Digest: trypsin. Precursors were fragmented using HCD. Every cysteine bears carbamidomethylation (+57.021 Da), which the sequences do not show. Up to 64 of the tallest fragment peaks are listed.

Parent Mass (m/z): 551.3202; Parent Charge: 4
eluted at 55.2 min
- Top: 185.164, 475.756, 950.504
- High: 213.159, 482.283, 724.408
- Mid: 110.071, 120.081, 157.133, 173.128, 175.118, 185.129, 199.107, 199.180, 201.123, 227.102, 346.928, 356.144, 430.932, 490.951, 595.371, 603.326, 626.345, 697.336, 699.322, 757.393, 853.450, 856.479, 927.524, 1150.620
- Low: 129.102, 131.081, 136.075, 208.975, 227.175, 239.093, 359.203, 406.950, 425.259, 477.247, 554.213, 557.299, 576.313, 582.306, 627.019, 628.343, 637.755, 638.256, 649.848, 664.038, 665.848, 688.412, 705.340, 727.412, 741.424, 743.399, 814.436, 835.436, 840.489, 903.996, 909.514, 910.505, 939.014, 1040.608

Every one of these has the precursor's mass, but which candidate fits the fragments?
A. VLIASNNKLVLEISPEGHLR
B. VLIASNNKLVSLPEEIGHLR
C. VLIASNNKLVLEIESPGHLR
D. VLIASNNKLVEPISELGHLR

Candidate B. b and y ions matched: 9 for A, 14 for B, 9 for C and 11 for D.

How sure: 99%
Ions assigned:
* 950.504 = y8
* 185.164 = a2
* 475.756 = y8²⁺
* 213.159 = b2
* 482.283 = y4
* 724.408 = y6
* 853.450 = y7
* 595.371 = y5
* 356.144 = int PEE
* 227.102 = int PE
* 199.180 = int LI-CO
* 175.118 = y1
* 1150.620 = y10
* 199.107 = int PE-CO
* 626.345 = y17³⁺
* 185.129 = int IA
* 157.133 = int IA-CO
* 110.071 = imm. H
* 173.128 = int SL-CO
* 201.123 = int SL
* 939.014 = y17²⁺
* 664.038 = y18³⁺
* 425.259 = y3
* 835.436 = y7-H2O
* 227.175 = int LI
* 840.489 = b8